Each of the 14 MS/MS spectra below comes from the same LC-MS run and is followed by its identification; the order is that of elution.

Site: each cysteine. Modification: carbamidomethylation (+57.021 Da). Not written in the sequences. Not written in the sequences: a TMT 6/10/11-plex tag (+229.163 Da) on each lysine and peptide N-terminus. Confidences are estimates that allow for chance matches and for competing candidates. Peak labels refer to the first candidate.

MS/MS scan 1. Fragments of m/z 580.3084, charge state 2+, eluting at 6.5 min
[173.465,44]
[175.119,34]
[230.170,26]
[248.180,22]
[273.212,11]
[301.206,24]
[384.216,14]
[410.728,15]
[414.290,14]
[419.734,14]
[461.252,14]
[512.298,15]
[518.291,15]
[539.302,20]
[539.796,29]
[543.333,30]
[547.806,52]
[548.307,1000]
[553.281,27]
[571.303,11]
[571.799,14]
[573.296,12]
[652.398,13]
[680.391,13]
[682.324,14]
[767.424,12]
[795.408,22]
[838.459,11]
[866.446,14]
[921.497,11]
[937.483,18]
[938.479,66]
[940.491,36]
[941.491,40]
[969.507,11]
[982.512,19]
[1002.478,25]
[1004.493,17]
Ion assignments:
175.12 y_1
301.21 b_1
414.29 b_2
543.33 b_3
680.39 b_4
767.42 b_5
384.22 b_5^2
838.46 b_6
419.73 b_6^2
553.28 y_5-CH4SO
682.32 y_6-CH4SO
795.41 y_7-CH4SO
410.73 b_6-H2O^2
921.50 b_7-CH4SO
273.21 a_1
652.40 a_4
548.31 precursor-CH4SO^2
571.30 precursor-H2O^2
571.80 precursor-NH3^2
230.17 whole tag
Shortlist: {"ALEHSAM(+15.99)R": 0.90}

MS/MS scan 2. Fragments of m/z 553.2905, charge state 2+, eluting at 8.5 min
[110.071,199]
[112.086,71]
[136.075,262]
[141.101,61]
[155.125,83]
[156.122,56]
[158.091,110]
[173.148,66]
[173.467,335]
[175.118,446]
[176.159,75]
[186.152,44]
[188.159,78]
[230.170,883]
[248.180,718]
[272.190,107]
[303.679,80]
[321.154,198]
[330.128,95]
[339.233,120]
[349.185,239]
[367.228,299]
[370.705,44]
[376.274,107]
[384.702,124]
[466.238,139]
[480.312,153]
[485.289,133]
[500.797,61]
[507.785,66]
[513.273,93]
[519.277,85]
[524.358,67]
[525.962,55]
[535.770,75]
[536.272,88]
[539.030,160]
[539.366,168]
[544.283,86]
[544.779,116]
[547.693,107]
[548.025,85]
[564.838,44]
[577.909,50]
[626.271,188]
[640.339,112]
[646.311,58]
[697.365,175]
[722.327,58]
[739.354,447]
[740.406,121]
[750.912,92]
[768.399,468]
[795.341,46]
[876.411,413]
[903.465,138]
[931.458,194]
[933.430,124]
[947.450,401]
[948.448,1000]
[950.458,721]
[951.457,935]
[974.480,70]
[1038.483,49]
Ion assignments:
175.12 y_1
466.24 y_4
626.27 y_5
739.35 y_6
367.23 b_1
480.31 b_2
640.34 b_3
697.37 b_4
349.19 b_4^2
768.40 b_5
384.70 b_5^2
931.46 b_6
158.09 y_1-NH3
321.15 y_2-NH3
722.33 y_6-NH3
339.23 a_1
740.41 a_5
903.47 a_6
544.28 precursor-H2O^2
544.78 precursor-NH3^2
110.07 immonium H
112.09 immonium R-NH3
136.08 immonium Y
230.17 whole tag
Shortlist: {"HLCGAYR": 0.99}

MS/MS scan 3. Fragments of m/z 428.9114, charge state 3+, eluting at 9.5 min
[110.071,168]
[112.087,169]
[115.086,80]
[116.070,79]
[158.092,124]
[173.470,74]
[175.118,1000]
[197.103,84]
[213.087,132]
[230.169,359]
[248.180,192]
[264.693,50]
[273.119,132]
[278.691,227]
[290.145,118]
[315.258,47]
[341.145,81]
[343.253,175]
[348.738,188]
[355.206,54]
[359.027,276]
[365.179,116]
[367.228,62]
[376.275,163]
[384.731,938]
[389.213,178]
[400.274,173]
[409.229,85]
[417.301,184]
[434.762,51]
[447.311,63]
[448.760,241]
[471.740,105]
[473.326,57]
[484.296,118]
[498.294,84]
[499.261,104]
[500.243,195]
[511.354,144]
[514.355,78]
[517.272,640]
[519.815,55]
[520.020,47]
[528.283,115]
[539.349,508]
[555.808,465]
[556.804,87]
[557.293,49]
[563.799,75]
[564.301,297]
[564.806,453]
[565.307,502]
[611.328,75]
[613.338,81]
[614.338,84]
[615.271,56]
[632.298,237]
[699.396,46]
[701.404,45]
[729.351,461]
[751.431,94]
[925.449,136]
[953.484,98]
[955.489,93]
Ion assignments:
175.12 y_1
290.15 y_2
389.21 y_3
517.27 y_4
632.30 y_5
729.35 y_6
365.18 y_6^2
471.74 y_8^2
343.25 b_1
400.27 b_2
278.69 b_3^2
384.73 b_5^2
448.76 b_6^2
498.29 b_7^2
555.81 b_8^2
158.09 y_1-NH3
273.12 y_2-NH3
499.26 y_4-H2O
500.24 y_4-NH3
615.27 y_5-NH3
925.45 y_8-NH3
539.35 b_3-NH3
751.43 b_5-NH3
315.26 a_1
213.09 internal PD
341.15 internal PDQ
112.09 immonium R-NH3
230.17 whole tag
Shortlist: {"LGRPDQVDR": 0.99}

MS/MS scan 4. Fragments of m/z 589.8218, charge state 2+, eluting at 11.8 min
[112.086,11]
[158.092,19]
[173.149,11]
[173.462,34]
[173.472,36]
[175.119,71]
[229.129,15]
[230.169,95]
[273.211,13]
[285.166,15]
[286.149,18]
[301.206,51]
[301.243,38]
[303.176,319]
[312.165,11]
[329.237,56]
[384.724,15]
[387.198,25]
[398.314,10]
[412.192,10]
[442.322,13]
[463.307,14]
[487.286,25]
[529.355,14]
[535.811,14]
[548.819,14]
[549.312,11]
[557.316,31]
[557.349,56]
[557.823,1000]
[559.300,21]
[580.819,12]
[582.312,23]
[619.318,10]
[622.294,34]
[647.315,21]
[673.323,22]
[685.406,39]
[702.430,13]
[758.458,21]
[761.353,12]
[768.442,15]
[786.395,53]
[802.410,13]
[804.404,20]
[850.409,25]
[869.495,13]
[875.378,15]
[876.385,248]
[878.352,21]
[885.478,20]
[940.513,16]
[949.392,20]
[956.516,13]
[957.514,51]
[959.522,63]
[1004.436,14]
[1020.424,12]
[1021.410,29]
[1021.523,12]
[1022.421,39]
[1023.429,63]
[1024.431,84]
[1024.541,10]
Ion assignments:
175.12 y_1
622.29 y_6
850.41 y_8
329.24 b_1
442.32 b_2
557.35 b_3
685.41 b_5
158.09 y_1-NH3
229.13 y_2-NH3
673.32 y_7-CH4SO
768.44 b_6-H2O
869.50 b_7-CH4SO
301.24 a_1
529.36 a_3
557.82 precursor-CH4SO^2
580.82 precursor-H2O^2
112.09 immonium R-NH3
230.17 whole tag
Shortlist: {"VIDGATM(+15.99)AR": 0.90}
Further peaks fit a co-eluting peptide: AWCNDQR, 2+, precursor 589.78. Ions: y_2 303.18, b_2 487.29, b_3 647.32, b_4 761.35, b_5 876.39, y_6 878.35, b_6 1004.44

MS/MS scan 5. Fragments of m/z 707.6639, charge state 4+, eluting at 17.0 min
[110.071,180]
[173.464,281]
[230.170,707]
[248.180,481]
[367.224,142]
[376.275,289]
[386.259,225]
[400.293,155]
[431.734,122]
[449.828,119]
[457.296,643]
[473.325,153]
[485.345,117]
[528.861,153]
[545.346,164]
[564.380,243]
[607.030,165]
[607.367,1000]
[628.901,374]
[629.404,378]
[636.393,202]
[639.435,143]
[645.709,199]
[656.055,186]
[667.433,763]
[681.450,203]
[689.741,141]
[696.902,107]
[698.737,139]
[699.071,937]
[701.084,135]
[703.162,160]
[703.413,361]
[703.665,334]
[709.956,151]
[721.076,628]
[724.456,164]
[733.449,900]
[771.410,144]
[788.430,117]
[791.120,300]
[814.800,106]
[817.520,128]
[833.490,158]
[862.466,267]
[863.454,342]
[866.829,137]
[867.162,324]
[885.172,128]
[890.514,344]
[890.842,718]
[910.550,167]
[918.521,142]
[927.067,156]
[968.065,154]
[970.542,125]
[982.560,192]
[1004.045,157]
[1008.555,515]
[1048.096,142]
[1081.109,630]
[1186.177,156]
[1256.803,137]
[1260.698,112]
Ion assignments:
376.28 y_1
636.39 y_3
733.45 y_4
367.22 y_4^2
817.52 y_8^2
545.35 y_8^3
910.55 y_10^2
607.37 y_10^3
968.07 y_11^2
645.71 y_11^3
1081.11 y_13^2
721.08 y_13^3
1186.18 y_15^2
791.12 y_15^3
814.80 y_16^3
386.26 b_2
457.30 b_3
667.43 b_5
1008.56 b_8
656.06 b_13^3
1048.10 b_14^2
699.07 b_14^3
639.44 a_5
703.16 precursor-H2O^4
703.41 precursor-NH3^4
230.17 whole tag
703.67 precursor-NH3^4 iso1
Shortlist: {"GVAPLPEDGEGKKEPPYK": 0.99}

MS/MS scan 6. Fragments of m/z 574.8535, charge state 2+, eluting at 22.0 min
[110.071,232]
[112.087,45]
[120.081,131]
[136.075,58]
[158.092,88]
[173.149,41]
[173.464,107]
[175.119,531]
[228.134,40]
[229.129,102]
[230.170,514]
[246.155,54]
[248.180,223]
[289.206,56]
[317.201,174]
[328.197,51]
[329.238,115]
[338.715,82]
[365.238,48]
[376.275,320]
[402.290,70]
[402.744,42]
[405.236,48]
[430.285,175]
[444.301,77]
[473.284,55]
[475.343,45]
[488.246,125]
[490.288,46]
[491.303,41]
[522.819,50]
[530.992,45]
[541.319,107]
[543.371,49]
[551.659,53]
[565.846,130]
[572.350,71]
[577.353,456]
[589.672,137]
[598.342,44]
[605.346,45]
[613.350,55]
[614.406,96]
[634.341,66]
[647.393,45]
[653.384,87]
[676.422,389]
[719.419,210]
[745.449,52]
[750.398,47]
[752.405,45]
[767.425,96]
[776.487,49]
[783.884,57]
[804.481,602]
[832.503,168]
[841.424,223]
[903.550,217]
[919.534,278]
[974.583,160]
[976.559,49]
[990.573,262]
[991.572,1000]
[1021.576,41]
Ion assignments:
175.12 y_1
246.16 y_2
473.28 y_4
572.35 y_5
719.42 y_6
832.50 y_7
317.20 b_1
430.29 b_2
577.35 b_3
676.42 b_4
804.48 b_5
903.55 b_6
974.58 b_7
158.09 y_1-NH3
229.13 y_2-NH3
328.20 y_3-NH3
289.21 a_1
402.29 a_2
776.49 a_5
565.85 precursor-H2O^2
228.13 internal VQ
112.09 immonium R-NH3
120.08 immonium F
230.17 whole tag
Shortlist: {"SIFVQVAR": 0.99}

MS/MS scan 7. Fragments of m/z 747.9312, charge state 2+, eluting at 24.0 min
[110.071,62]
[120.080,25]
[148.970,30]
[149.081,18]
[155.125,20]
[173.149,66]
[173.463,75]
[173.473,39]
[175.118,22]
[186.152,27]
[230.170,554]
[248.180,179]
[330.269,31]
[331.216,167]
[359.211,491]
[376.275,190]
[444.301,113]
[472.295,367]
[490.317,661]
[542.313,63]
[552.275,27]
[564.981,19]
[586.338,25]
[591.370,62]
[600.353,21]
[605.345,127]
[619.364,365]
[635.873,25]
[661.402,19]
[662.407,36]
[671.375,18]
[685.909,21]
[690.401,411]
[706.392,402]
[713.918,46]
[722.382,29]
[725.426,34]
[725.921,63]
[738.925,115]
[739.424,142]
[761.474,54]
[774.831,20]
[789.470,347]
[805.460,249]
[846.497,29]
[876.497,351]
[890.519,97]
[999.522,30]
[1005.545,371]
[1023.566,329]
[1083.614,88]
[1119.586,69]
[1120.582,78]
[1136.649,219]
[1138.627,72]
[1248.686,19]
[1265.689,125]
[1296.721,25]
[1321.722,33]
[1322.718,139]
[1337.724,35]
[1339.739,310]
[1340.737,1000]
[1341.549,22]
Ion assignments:
376.28 y_1
490.32 y_2
605.35 y_3
706.39 y_4
805.46 y_5
876.50 y_6
1023.57 y_7
1136.65 y_8
359.21 b_1
472.30 b_2
619.36 b_3
690.40 b_4
789.47 b_5
890.52 b_6
1005.55 b_7
1119.59 b_8
331.22 a_1
444.30 a_2
591.37 a_3
662.41 a_4
761.47 a_5
738.93 precursor-H2O^2
739.42 precursor-NH3^2
120.08 immonium F
230.17 whole tag
1120.58 b_8 iso1
Shortlist: {"ELFAVTDNK": 0.99}

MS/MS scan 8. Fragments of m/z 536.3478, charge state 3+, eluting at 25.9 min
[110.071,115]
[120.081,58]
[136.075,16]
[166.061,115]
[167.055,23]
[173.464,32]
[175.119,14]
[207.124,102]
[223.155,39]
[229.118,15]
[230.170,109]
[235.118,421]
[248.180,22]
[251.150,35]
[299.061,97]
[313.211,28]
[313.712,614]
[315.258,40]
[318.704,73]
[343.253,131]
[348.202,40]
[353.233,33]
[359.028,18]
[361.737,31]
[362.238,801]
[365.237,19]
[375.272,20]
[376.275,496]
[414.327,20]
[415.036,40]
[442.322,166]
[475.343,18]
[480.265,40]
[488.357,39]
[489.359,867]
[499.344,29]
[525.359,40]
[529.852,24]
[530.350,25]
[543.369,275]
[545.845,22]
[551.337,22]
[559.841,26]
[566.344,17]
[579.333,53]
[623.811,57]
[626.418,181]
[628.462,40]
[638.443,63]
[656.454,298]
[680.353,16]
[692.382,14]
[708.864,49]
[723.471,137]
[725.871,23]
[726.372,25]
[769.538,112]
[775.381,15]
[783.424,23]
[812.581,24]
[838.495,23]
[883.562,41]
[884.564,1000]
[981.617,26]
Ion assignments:
376.28 y_1
489.36 y_2
626.42 y_3
313.71 y_3^2
723.47 y_4
362.24 y_4^2
838.50 y_5
343.25 b_1
442.32 b_2
543.37 b_3
656.45 b_4
769.54 b_5
884.56 b_6
981.62 b_7
559.84 b_8^2
525.36 b_3-H2O
638.44 b_4-H2O
315.26 a_1
414.33 a_2
628.46 a_4
207.12 internal PH-CO
223.16 internal HI-CO
229.12 internal ID
235.12 internal PH
251.15 internal HI
348.20 internal PHI
110.07 immonium H
230.17 whole tag
Shortlist: {"LVTIIDPHIK": 0.99}

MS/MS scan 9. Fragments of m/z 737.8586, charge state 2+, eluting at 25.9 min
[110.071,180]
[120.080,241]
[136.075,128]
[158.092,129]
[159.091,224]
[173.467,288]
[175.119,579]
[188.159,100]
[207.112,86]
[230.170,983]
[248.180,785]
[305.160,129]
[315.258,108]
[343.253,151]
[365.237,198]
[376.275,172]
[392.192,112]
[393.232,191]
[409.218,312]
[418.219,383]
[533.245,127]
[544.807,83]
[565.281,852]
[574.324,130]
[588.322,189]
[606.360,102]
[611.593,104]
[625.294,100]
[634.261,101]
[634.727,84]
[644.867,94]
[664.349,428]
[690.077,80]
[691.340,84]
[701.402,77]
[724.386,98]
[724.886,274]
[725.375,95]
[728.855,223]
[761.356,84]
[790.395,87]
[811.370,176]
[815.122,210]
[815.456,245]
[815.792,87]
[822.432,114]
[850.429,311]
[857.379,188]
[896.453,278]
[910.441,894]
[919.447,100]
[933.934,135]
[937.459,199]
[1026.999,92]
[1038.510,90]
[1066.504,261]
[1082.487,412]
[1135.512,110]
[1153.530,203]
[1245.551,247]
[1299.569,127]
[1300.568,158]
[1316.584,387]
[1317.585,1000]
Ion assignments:
175.12 y_1
409.22 y_3
625.29 y_5
811.37 y_6
910.44 y_7
1082.49 y_9
393.23 b_1
565.28 b_3
664.35 b_4
850.43 b_5
937.46 b_6
1066.50 b_7
1153.53 b_8
158.09 y_1-NH3
305.16 y_2-NH3
392.19 y_3-NH3
919.45 b_6-H2O
365.24 a_1
822.43 a_5
1038.51 a_7
728.86 precursor-H2O^2
120.08 immonium F
136.08 immonium Y
159.09 immonium W
230.17 whole tag
Shortlist: {"YGDVWSESFR": 0.99}

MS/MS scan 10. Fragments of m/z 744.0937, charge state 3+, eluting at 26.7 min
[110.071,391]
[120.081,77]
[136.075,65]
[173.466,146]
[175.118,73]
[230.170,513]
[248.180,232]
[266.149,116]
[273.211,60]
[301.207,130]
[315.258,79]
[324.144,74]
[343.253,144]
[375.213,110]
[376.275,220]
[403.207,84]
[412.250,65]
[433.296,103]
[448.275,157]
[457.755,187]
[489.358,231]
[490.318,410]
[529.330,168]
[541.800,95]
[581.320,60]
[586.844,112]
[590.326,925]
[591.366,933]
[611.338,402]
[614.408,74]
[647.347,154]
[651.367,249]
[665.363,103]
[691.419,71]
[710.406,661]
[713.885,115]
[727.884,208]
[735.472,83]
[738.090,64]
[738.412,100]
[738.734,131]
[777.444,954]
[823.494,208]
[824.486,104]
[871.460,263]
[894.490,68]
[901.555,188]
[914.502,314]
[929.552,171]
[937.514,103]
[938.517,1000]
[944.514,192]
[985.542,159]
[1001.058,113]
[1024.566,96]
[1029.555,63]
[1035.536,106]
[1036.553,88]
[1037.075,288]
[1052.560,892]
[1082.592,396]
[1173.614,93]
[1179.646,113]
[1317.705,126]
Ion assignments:
376.28 y_1
489.36 y_2
691.42 y_4
901.56 y_6
529.33 y_7^2
586.84 y_8^2
651.37 y_9^2
944.51 y_15^2
343.25 b_1
614.41 b_4
929.55 b_7
1173.61 b_9
665.36 b_10^2
713.89 b_11^2
871.46 b_14^2
315.26 a_1
738.09 precursor-H2O^3
738.41 precursor-NH3^3
230.17 whole tag
Shortlist: {"LTGISLDEDRPLSDLK": 0.99}

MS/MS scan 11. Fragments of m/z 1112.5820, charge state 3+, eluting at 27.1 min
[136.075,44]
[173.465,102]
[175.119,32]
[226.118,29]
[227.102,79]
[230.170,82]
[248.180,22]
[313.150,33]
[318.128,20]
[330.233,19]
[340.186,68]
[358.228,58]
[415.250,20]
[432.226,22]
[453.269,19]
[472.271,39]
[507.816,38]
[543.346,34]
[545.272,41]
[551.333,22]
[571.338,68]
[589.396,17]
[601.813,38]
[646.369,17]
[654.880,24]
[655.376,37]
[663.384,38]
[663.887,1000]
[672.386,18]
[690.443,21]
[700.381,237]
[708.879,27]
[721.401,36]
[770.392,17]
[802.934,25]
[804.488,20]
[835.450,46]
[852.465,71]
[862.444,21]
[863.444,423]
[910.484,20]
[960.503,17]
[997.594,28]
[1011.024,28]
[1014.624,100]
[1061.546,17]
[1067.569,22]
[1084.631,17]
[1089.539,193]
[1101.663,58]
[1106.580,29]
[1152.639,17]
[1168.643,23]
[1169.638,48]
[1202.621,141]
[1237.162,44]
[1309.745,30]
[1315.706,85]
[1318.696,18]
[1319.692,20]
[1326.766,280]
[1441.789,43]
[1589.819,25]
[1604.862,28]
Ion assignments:
175.12 y_1
589.40 y_3
690.44 y_4
804.49 y_5
1014.62 y_7
507.82 y_7^2
1101.66 y_8
551.33 y_8^2
1326.77 y_10
663.89 y_10^2
1441.79 y_11
721.40 y_11^2
1604.86 y_12
802.93 y_12^2
852.47 y_13^2
1011.02 y_16^2
1067.57 y_17^2
1237.16 y_20^2
1318.70 y_21^2
358.23 b_1
415.25 b_2
472.27 b_3
571.34 b_4
700.38 b_5
863.44 b_6
960.50 b_7
1089.54 b_8
1202.62 b_9
1315.71 b_10
997.59 y_7-NH3
1084.63 y_8-NH3
1309.75 y_10-NH3
654.88 y_10-H2O^2
655.38 y_10-NH3^2
330.23 a_1
543.35 a_4
672.39 a_5
835.45 a_6
1061.55 a_8
1106.58 precursor-H2O^3
226.12 internal PQ
227.10 internal PE
313.15 internal PQS
318.13 internal TTD
340.19 internal PEL
453.27 internal PELI
136.08 immonium Y
230.17 whole tag
Shortlist: {"QGGVEYPELITTDVYDPQSPLNTGKR": 0.99}

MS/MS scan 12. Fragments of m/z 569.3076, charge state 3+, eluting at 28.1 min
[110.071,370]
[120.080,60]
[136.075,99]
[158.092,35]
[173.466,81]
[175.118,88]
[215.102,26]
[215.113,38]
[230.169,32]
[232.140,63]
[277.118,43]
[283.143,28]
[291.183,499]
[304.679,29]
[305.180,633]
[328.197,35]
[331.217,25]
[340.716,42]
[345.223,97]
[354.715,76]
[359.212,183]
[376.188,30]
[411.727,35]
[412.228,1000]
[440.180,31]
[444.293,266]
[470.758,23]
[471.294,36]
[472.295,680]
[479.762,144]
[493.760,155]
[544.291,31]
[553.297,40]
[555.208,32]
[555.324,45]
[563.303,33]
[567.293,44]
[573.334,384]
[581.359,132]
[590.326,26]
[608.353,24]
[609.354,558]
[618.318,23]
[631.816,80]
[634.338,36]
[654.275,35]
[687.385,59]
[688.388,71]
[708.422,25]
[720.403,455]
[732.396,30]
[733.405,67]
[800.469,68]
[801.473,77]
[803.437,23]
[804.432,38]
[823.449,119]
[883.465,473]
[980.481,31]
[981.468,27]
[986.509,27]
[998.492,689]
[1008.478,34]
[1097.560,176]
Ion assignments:
175.12 y_1
232.14 y_2
345.22 y_3
444.29 y_4
573.33 y_5
720.40 y_6
883.47 y_7
998.49 y_8
1097.56 y_9
359.21 b_1
472.30 b_2
609.35 b_3
305.18 b_3^2
708.42 b_4
354.72 b_4^2
823.45 b_5
412.23 b_5^2
986.51 b_6
493.76 b_6^2
567.29 b_7^2
631.82 b_8^2
158.09 y_1-NH3
215.11 y_2-NH3
328.20 y_3-NH3
555.32 y_5-H2O
980.48 y_8-H2O
981.47 y_8-NH3
331.22 a_1
581.36 a_3
563.30 precursor-H2O^3
215.10 internal VD
277.12 internal FE
376.19 internal FEV
440.18 internal YFE
555.21 internal DYFE
110.07 immonium H
120.08 immonium F
136.08 immonium Y
230.17 whole tag
Shortlist: {"ELHVDYFEVLGR": 0.99}
Further peaks fit a co-eluting peptide: ITDGALVAAATLSNR, 3+, precursor 567.99. Ions: y_5 590.33, b_5 687.39, y_7 732.40, b_6 800.47, y_8 803.44

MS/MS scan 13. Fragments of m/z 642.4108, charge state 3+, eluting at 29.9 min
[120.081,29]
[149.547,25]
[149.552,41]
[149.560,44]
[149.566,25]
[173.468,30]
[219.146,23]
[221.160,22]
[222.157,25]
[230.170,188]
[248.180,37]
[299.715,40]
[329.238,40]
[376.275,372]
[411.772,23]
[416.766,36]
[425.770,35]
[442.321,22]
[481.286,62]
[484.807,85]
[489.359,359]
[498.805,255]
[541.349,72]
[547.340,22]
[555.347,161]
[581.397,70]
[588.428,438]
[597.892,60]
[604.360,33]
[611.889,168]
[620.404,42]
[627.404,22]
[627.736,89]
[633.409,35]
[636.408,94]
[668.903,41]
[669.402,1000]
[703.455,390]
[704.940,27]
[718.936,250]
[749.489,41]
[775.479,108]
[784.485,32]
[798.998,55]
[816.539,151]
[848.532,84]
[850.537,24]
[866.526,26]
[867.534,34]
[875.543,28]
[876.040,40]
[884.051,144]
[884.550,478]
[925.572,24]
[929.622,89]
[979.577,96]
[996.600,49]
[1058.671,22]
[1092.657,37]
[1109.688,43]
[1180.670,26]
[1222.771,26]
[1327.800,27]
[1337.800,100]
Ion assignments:
376.28 y_1
489.36 y_2
588.43 y_3
703.46 y_4
816.54 y_5
929.62 y_6
1058.67 y_7
1327.80 y_10
799.00 y_12^2
329.24 b_1
442.32 b_2
299.72 b_3^2
996.60 b_7
498.81 b_7^2
1109.69 b_8
555.35 b_8^2
1222.77 b_9
611.89 b_9^2
1337.80 b_10
669.40 b_10^2
718.94 b_11^2
775.48 b_12^2
581.40 b_3-NH3
749.49 b_5-NH3
850.54 b_6-NH3
425.77 b_6-NH3^2
979.58 b_7-NH3
1092.66 b_8-NH3
636.41 precursor-H2O^3
230.17 whole tag
Shortlist: {"VIRPATELLDVIK": 0.99}
Further peaks fit a co-eluting peptide: GILGGIAGGVAGAVGGNK, 3+, precursor 642.72. Ions: y_3 547.34, y_4 604.36, b_5 627.40, b_9 925.57

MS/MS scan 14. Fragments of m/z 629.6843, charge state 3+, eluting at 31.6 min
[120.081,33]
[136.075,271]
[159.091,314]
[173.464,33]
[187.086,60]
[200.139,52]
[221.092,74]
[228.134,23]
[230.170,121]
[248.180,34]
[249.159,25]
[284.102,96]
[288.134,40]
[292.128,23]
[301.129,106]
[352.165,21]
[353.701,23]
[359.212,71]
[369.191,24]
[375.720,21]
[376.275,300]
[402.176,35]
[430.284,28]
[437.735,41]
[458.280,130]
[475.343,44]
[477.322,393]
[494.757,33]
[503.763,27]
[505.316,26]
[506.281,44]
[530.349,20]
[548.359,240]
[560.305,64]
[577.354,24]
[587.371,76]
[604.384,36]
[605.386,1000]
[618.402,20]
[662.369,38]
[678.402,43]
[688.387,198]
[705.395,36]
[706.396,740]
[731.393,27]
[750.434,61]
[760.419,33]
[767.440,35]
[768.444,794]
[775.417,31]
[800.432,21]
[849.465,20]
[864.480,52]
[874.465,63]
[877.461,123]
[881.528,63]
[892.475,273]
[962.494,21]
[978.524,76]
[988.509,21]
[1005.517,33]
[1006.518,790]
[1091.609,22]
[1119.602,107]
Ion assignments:
376.28 y_1
477.32 y_2
548.36 y_3
605.39 y_4
768.44 y_5
881.53 y_6
359.21 b_1
458.28 b_2
706.40 b_4
892.48 b_5
1006.52 b_6
1119.60 b_7
530.35 y_3-H2O
587.37 y_4-H2O
750.43 y_5-H2O
375.72 y_5-H2O^2
688.39 b_4-H2O
874.47 b_5-H2O
988.51 b_6-H2O
430.28 a_2
577.35 a_3
678.40 a_4
864.48 a_5
978.52 a_6
1091.61 a_7
200.14 internal NI-CO
221.09 internal YG
228.13 internal NI
288.13 internal TW
292.13 internal YGA
301.13 internal WN
402.18 internal TWN
120.08 immonium F
136.08 immonium Y
159.09 immonium W
230.17 whole tag
Shortlist: {"EVFTWNIYGATK": 0.99}

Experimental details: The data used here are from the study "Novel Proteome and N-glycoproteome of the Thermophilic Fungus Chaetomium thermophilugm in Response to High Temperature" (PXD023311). Sample: Thermochaetoides thermophila. Sample details: strain: CGMCC 3.17990; material: mycelium; medium: CCM medium; time: 3 days growth; temperature: 30, 50 and 55 °C mixed in one TMT set; fraction: 18. For digestion, trypsin was used. The peptide ions were fragmented by HCD; the mass spectrometer was Q Exactive Plus.